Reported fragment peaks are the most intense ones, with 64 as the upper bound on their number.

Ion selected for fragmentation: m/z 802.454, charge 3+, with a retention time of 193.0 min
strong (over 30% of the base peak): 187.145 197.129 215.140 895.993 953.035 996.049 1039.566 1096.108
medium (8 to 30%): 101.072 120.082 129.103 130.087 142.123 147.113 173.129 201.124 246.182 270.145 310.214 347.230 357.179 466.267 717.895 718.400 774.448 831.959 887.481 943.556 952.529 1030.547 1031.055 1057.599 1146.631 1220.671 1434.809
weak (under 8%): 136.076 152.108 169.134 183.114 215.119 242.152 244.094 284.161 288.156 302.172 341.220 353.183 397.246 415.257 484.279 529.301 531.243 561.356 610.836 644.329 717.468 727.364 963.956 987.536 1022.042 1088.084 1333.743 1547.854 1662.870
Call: ITISSLQDLTLYNPERTITVK - 0.99
Elemental formula: C107H181N27O35 | Calculated mass: 2404.3213 Da | Cleavages seen: 18 of 20 | From protein: Insulin-like growth factor 2 mRNA-binding protein 1 (IGF2BP1, Q9NZI8) | Residues: 310-330 | Protein's organism: Homo sapiens | Residues whose order the peaks leave open: P14-E15, T17-I18
Ions assigned: y18 2+ = 1039.566; a2 = 187.145; b2 = 215.140; y19 2+ = 1096.108; b2-H2O = 197.129; y15 2+ = 895.993; y17 2+ = 996.049; y16 2+ 13C = 953.035; y20 2+ = 1146.631; b3-H2O = 310.214; y16 2+ = 952.529; y14 2+ = 831.959; y8 = 943.556; y10 = 1220.671; IS internal = 201.124; y1 = 147.113; IS-CO internal = 173.129; y9 = 1057.599; y3 = 347.230; y13 2+ = 774.448; y18-NH3 2+ = 1031.055; y1-H2O = 129.103; y15-NH3 2+ = 887.481; y12 = 1434.809; ISS-H2O internal = 270.145; y2 = 246.182; y1-NH3 = 130.087; y12 2+ 13C = 718.400; imm Q = 101.072; y12 2+ = 717.895; LQD internal = 357.179; y18-H2O 2+ = 1030.547; y11 = 1333.743; b5-H2O = 484.279; TIS internal = 302.172; b4-H2O = 397.246; y17-NH3 2+ = 987.536; y6 = 717.468; imm Y = 136.076; y10 2+ = 610.836; IS-H2O internal = 183.114; b4 = 415.257; LQ internal = 242.152; TIS-H2O internal = 284.161; QD internal = 244.094; y5 = 561.356; y9 2+ = 529.301; ISS internal = 288.156

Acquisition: The biological material was derived from Homo sapiens. Experimental condition: method: Q Exactive, LC-MS/MS. Digestion: trypsin. Fragmentation: HCD.